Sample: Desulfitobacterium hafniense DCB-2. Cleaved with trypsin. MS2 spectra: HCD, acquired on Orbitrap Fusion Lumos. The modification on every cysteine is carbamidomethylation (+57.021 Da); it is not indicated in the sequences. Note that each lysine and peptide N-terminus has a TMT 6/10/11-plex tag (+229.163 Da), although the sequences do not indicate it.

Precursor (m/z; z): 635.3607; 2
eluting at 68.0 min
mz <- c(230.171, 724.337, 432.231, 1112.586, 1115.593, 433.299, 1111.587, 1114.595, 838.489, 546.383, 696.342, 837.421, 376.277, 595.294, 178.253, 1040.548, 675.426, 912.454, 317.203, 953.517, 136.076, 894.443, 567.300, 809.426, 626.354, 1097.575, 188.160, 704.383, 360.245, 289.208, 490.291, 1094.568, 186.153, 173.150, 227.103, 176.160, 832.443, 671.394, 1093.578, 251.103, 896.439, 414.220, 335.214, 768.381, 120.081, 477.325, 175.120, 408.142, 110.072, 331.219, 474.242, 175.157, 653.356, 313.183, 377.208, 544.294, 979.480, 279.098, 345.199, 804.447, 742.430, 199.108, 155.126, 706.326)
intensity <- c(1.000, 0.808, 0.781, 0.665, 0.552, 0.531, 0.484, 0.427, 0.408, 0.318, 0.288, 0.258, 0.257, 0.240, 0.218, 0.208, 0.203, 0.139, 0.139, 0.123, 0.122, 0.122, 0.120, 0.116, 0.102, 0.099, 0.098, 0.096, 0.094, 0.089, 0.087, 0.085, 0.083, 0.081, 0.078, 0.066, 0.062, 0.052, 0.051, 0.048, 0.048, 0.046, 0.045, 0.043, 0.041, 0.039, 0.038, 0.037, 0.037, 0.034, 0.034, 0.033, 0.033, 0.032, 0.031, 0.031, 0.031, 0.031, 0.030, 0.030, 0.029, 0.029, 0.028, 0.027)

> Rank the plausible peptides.
SDYEIGK
How sure: very strong, 99%
Could also be: n/a

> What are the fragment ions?
230.171 (cleaved tag), 724.337 (b_4), 432.231 (b_2), 433.299 (y_2), 838.489 (y_5), 546.383 (y_3), 696.342 (a_4), 837.421 (b_5), 376.277 (y_1), 595.294 (b_3), 675.426 (y_4), 317.203 (b_1), 953.517 (y_6), 136.076 (Y immonium), 894.443 (b_6), 567.300 (a_3), 809.426 (a_5), 626.354 (precursor-H2O^2), 289.208 (a_1), 251.103 (int(DY-CO)), 414.220 (b_2-H2O), 408.142 (int(DYE)), 279.098 (int(DY)), 706.326 (b_4-H2O)

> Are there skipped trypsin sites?
Missed sites: 0.